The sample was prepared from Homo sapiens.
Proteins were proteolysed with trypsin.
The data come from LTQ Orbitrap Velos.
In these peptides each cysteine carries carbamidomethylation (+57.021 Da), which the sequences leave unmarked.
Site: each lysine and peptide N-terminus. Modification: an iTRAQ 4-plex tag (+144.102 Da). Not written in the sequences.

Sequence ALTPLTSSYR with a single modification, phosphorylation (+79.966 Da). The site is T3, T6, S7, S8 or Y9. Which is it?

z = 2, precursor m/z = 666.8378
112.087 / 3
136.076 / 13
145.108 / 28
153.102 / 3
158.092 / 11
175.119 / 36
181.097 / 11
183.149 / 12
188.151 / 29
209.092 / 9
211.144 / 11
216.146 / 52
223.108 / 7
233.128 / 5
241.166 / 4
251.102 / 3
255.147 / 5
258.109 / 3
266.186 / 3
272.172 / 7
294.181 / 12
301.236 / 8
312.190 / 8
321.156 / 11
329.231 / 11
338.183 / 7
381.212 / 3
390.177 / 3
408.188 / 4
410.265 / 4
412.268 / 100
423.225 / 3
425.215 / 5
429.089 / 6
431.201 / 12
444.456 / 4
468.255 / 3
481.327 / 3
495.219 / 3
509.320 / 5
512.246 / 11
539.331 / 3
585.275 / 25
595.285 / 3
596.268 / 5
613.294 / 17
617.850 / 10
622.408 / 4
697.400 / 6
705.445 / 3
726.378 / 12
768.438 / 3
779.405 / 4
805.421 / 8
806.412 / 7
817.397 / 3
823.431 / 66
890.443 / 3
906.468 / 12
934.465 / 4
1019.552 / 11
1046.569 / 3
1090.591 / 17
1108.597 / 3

Assigned site T3: ALT(+79.97)PLTSSYR. The site that agrees with y5 at 613.294, y6 at 726.378 and y7 at 823.431 is T3 and not T6. With the modification on T3 there is a fit to y5 at 613.294, y6 at 726.378 and y7 at 823.431; with it on S7 there is not. There is a fit between y5 at 613.294, y6 at 726.378 and y7 at 823.431 and T3, and none between y5 at 613.294, y6 at 726.378 and y7 at 823.431 and S8.

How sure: 0.99
Identified fragments: y1 = 175.119, y2 = 338.183, y3 = 425.215, y4 = 512.246, y5 = 613.294, y6 = 726.378, y7 = 823.431, b1 = 216.146, b2 = 329.231, y1-NH3 = 158.092, y2-NH3 = 321.156, y3-NH3 = 408.188, y4-NH3 = 495.219, y5-H2O = 595.285, y5-NH3 = 596.268, y7-H2O = 805.421, y7-NH3 = 806.412, y8-H3PO4 = 906.468, y9-H3PO4 = 1019.552, b3-H3PO4 = 412.268, b4-H3PO4 = 509.320, b5-H3PO4 = 622.408, b7-H2O = 890.443, a1 = 188.151, a2 = 301.236, p-H3PO4^2 = 617.850, int. PL-CO = 183.149, int. PL = 211.144, int. SY-CO = 223.108, int. SY = 251.102, int. PLT-H2O = 294.181, int. PLT = 312.190, immonium R-NH3 = 112.087, immonium Y = 136.076, tag ion = 145.108